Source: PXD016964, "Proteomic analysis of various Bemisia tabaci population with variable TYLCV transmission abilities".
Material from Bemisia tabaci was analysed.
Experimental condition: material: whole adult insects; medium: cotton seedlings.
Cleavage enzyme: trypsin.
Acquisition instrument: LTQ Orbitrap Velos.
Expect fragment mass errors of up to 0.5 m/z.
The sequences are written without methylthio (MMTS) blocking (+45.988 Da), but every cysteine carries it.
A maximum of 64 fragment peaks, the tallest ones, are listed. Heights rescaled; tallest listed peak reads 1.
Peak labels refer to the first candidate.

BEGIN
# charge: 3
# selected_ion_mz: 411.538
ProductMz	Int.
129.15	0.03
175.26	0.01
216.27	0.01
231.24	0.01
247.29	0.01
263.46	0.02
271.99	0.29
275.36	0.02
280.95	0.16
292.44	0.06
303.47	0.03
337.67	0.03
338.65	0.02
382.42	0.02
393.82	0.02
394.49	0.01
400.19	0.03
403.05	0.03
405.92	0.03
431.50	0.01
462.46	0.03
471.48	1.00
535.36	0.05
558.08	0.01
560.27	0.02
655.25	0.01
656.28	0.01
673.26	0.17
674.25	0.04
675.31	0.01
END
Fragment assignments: y4-H2O²⁺ at 271.99, y4²⁺ at 280.95, b2 at 292.44, y2 at 303.47, y6²⁺ at 403.05, prec-H2O³⁺ at 405.92, y7-H2O²⁺ at 462.46, y7²⁺ at 471.48, y8²⁺ at 535.36, b5 at 673.26, b5 M+1 at 674.25
Peptide call: YKHEDEKQR (99%)
Mods: none
Formula: C52H81N17O18
Monoisotopic mass: 1231.5945 Da
Share of listed intensity explained: 86%
Bond coverage: 5 of 8
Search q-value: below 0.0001
Protein's organism: Bemisia tabaci
Measured neutral mass: 1231.592 Da
Order not fixed by the main ion series: E4-D5, E6-K7, Q8-R9